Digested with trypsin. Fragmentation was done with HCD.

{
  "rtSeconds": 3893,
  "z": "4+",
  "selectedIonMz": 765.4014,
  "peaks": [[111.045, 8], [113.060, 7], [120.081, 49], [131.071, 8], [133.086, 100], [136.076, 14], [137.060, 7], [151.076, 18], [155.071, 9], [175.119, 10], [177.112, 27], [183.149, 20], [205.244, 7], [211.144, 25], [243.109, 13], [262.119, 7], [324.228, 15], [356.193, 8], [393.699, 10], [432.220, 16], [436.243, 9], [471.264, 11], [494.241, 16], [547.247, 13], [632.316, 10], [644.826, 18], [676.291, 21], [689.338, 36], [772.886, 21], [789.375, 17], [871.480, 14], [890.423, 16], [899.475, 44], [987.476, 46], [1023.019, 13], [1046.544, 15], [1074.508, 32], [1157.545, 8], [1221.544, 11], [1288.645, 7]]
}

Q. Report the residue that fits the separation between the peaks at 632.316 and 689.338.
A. The difference is 57.022, which corresponds to glycine (G), residue mass 57.021.

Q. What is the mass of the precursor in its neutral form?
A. Multiplying (m/z − 1.00728) by 4 gives a neutral mass of 3057.576 Da.

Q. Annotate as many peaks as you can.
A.
y(1)	175.119
y(3)	432.220
y(4)	547.247
y(5)	676.291
y(6)	789.375
y(7)	890.423
y(8)	987.476
y(8)++	494.241
y(9)	1074.508
y(10)	1221.544
y(13)++	772.886
b(6)	632.316
b(7)	689.338
b(8)++	393.699
b(9)	899.475
b(10)	1046.544
b(12)	1288.645
b(12)++	644.826
y(10)-CH4SO	1157.545
a(9)	871.480
internal PL-CO	183.149
internal PL	211.144
internal NQ	243.109
internal FN	262.119
internal ILP	324.228
internal NQI	356.193
internal PLLM(+15.99)	471.264
F immonium	120.081

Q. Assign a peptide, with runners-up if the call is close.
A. AREFGAGPLFNQILPLLM(+15.99)SPTLEDQER
Certainty: 99%

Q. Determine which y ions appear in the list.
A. y1, y3, y4, y5, y6, y7, y8, y9, y10 and y13.